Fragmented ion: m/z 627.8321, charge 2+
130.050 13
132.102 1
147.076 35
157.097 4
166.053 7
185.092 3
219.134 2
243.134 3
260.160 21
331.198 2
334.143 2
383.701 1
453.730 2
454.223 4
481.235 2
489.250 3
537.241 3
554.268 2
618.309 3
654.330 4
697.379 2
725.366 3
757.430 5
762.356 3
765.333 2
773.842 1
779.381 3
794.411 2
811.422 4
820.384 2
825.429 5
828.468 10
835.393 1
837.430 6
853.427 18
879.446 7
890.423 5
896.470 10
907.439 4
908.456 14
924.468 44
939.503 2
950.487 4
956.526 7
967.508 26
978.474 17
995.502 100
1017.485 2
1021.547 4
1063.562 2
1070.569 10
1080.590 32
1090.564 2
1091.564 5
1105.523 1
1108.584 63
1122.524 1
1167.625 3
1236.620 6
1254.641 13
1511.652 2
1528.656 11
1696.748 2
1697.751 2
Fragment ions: 130.050 -> y1-17, 147.076 -> y1, 157.097 -> a2, 185.092 -> b2, 243.134 -> y2-17, 260.160 -> y2, 331.198 -> y3, 453.730 -> b9-18^2+, 454.223 -> b9-17^2+, 489.250 -> b10-18^2+, 654.330 -> b6, 725.366 -> b7, 757.430 -> y7, 825.429 -> a8, 828.468 -> y8, 853.427 -> b8, 896.470 -> a9, 907.439 -> b9-17, 924.468 -> b9, 939.503 -> y9-17, 956.526 -> y9, 967.508 -> a10, 978.474 -> b10-17, 995.502 -> b10, 1070.569 -> y10, 1080.590 -> a11, 1091.564 -> b11-17, 1108.584 -> b11, 1167.625 -> y11
Best match: SPNQARAQAALQ
Posterior probability: 0.99
Other possibilities: -
Mods: none
Formula: C51H87N19O18
Matched intensity: 78%
Bond coverage: 11 of 11
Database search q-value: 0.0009
Source protein: Polypyrimidine tract-binding protein 1 (PTBP1, P26599)
Protein's organism: Homo sapiens
Measured neutral mass: 1253.650 Da

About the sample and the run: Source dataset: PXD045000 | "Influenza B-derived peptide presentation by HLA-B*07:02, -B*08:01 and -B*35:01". Derived from Homo sapiens. Experimental condition: strain: C1R.B*07:02; material: B-lymphoblastoid cells; genotype: transfected with HLA-B*07:02; treatment: uninfected; extract: HLA class I peptides immunopurified with W6/32 antibody; fraction: pool 6. Digestion protocol: none (no protease). Data acquired on Q Exactive.